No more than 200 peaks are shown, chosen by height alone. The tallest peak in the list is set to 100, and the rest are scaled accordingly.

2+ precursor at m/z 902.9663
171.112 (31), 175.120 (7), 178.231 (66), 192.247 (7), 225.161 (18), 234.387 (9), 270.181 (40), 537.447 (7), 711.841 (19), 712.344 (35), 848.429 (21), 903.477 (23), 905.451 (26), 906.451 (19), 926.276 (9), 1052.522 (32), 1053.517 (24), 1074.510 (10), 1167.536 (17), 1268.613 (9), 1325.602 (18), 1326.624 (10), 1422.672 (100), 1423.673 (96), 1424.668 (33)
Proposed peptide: VAVLPGTDFGPGGEGYLR (prob. 0.99)
Modifications: none; Monoisotopic mass: 1803.9155 Da; Mass error: +1.4 ppm; Intensity explained: 72%; Bond coverage: 10 of 17; Measured neutral mass: 1803.918 Da; Stretches of unproven order: V1-A2, P11-L17
Assigned peaks: 1422.672 = y14 | 1423.673 = y14 isotope | 270.181 = b3 | 1424.668 = y14 2nd isotope | 1052.522 = y10 | 171.112 = b2 | 905.451 = y9 | 1053.517 = y10 isotope | 848.429 = y8 | 711.841 = y14++ | 906.451 = y9 isotope | 1325.602 = y13 | 1167.536 = y11 | 1268.613 = y12 | 175.120 = y1

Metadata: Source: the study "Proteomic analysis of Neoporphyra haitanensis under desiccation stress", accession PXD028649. Taxon: Pyropia haitanensis. Protease: trypsin. Data were collected with HCD fragmentation on Orbitrap Fusion Lumos.